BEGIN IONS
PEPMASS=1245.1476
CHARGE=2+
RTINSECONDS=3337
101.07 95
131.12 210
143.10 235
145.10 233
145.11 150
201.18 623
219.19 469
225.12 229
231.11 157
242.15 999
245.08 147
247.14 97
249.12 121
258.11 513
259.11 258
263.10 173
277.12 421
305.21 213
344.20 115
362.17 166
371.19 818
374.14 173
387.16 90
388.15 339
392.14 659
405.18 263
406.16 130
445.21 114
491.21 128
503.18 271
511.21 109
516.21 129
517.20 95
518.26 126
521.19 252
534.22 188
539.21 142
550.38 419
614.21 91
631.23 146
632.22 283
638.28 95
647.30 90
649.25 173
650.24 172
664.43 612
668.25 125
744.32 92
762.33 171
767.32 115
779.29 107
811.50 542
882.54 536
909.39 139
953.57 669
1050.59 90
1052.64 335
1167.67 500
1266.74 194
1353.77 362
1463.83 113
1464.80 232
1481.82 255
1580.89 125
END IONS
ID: IQEFEDFVQSVDVAAFNK(+304.21)V
Certainty: 0.99
Not ruled out: none close
Molecular formula: C107[13C]7H173N26[15N]O35 | Theoretical neutral mass: 2488.2793 Da | Mass error: +0.6 ppm | Share of listed intensity explained: 69% | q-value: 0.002 | Stretches of unproven order: I1-Q2, K18-V19
Interpreted peaks: 550.38 y2, 664.43 y3, 811.50 y4, 882.54 y5, 953.57 y6, 1052.64 y7, 1167.67 y8, 1266.74 y9, 1353.77 y10, 1481.82 y11, 1580.89 y12, 242.15 b2, 371.19 b3, 518.26 b4, 647.30 b5, 762.33 b6, 909.39 b7, 1464.80 y11-NH3, 225.12 b2-NH3, 744.32 b6-H2O, 245.08 internal ED, 247.14 internal FV, 249.12 internal EF-CO, 258.11 internal QE, 259.11 internal EF-H2O, 263.10 internal DF, 277.12 internal EF, 362.17 internal DFV, 374.14 internal FED-H2O, 392.14 internal FED, 405.18 internal QEF, 521.19 internal EFED, 534.22 internal QEFE, 539.21 internal FEDF, 101.07 Q immonium, 305.21 cleaved tag

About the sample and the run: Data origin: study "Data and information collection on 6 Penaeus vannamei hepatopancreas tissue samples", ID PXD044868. Taxon: Penaeus vannamei. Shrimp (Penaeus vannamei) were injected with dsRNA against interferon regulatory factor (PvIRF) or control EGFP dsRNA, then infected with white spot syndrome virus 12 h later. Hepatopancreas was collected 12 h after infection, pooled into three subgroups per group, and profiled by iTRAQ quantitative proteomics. Conditions of this sample: material: hepatopancreas; treatment: white spot syndrome virus infection; time: 12 h post infection. Protease used: trypsin. Analysis was carried out on Q Exactive HF.